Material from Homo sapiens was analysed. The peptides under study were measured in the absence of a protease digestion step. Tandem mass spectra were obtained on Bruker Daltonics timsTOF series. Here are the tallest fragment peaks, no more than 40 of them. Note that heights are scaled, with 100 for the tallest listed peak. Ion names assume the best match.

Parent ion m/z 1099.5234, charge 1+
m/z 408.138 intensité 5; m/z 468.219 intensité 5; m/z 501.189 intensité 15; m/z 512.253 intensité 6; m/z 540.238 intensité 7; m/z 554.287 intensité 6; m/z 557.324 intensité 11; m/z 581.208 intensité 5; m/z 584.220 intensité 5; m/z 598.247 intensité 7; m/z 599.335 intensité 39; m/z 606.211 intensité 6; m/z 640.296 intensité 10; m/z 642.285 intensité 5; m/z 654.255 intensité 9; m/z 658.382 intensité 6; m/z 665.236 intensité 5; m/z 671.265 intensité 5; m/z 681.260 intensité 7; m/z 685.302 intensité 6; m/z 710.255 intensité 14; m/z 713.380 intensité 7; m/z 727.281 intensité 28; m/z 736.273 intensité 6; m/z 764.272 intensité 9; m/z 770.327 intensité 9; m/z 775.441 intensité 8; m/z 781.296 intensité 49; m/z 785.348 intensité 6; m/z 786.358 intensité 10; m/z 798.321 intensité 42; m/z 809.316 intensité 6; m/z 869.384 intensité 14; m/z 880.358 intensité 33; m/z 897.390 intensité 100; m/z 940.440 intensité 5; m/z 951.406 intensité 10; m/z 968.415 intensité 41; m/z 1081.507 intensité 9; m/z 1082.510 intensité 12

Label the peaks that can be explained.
{"b4": 501.189, "b5-NH3": 581.208, "b5": 598.247, "y6": 599.335, "b6-NH3": 710.255, "y7": 713.380, "b6": 727.281, "a7": 770.327, "b7-NH3": 781.296, "b7": 798.321, "a8": 869.384, "b8-NH3": 880.358, "b8": 897.390, "a9": 940.440, "b9-NH3": 951.406, "b9": 968.415, "p-H2O": 1081.507, "p-NH3": 1082.510}

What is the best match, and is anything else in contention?
QEENPEAVAL, 99%

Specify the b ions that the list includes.
b4, b5, b6, b7, b8 and b9.

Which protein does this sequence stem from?
Protein NLRC5 (NLRC5, Q86WI3), residues 1431 to 1440.